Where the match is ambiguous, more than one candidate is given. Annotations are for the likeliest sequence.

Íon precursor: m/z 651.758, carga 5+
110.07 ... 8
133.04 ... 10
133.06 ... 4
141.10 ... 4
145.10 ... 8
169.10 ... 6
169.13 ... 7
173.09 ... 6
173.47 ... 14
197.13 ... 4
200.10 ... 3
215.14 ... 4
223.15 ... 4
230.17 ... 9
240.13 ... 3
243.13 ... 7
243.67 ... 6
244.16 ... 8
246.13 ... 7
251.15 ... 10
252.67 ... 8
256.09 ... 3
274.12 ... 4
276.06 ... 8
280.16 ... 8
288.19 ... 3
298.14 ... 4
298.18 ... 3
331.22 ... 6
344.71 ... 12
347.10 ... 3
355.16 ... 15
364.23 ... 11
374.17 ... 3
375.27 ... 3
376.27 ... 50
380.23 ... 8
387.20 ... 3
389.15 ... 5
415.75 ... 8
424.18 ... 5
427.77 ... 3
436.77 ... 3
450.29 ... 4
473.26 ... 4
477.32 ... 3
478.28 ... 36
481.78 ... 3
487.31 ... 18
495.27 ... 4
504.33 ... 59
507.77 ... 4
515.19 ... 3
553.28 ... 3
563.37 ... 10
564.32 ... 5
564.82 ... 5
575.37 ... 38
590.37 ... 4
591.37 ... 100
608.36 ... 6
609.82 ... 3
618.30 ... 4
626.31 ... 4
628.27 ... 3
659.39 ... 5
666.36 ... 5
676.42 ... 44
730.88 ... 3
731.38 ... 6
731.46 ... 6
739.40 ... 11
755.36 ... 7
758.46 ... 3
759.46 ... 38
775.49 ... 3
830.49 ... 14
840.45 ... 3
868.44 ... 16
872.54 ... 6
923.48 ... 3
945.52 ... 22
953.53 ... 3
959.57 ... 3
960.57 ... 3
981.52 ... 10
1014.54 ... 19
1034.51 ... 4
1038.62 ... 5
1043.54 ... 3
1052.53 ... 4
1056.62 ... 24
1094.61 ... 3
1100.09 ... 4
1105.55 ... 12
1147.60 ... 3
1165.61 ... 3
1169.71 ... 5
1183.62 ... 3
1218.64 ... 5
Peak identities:
mz,ion
376.27,y1 +K(tmt)
504.33,y2 +Q
252.67,y2^2
575.37,y3 +A
288.19,y3^2
676.42,y4 +T
775.49,y5 +V
872.54,y6 +P
436.77,y6^2
959.57,y7 +S
1056.62,y8 +P
1169.71,y9 +L
331.22,b1 +(tmt)-T
478.28,b2 +F
591.37,b3 +L
759.46,b5 +PA
830.49,b6 +A
945.52,b7 +D
1105.55,b8 +C(cam)
1218.64,b9 +L
1043.54,b16^2
1100.09,b17^2 +L
487.31,y2-NH3
244.16,y2-NH3^2
659.39,y4-NH3
758.46,y5-NH3
427.77,y6-H2O^2
1038.62,y8-H2O
953.53,y15-H2O^2
450.29,a2
563.37,a3
731.46,a5
141.10,int(PA-CO)
145.10,int(TA-CO)
169.10,int(PA)
169.13,int(PV-CO)
173.09,int(TA)
197.13,int(PV)
200.10,int(AQ)
215.14,int(LE-CO)
223.15,int(LH-CO)
240.13,int(PAA)
243.13,int(LE)
246.13,int(C(cam)L-CO)
251.15,int(LH)
274.12,int(C(cam)L)
276.06,int(DC(cam))
280.16,int(LPS-H2O)
298.18,int(LPS)
347.10,int(ADC(cam))
355.16,int(PAAD)
364.23,int(ILH)
374.17,int(LEM)
387.20,int(C(cam)LL)
389.15,int(DC(cam)L)
477.32,int(ILHL)
495.27,int(MILH)
515.19,int(PAADC(cam))
628.27,int(PAADC(cam)L)
110.07,imm H
133.04,imm C(cam)
230.17,cleaved tag
960.57,y7 isotope
ID: (tmt)-TFLPAADC(cam)LLEMMILHLPSPVTAQK(tmt) (99%)
Mods: a TMT 6/10/11-plex tag on the N-terminus, carbamidomethylation on C8 and a TMT 6/10/11-plex tag on K25
Chemical formula: C142[13C]8H246N32[15N]2O39S3
Theoretical neutral mass: 3253.7683 Da
Explained intensity: 77%
Backbone bonds with an ion: 17 of 24
Source protein: Elongation factor 2 (CTHT_0033570, G0S5T7)
Position in protein: 328-352
Stretches of unproven order: P4-A5, L10-H16

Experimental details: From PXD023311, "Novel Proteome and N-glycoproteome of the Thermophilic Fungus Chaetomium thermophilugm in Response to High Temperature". The sample was taken from Thermochaetoides thermophila. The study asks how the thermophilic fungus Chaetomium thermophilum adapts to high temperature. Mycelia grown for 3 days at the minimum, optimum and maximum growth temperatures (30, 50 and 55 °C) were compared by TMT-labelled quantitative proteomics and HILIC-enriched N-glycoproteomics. The sample: strain: CGMCC 3.17990; material: mycelium; medium: CCM medium; time: 3 days growth; temperature: 30, 50 and 55 °C mixed in one TMT set; fraction: 15. The digestion used trypsin. Recorded with HCD fragmentation (instrument: Q Exactive Plus).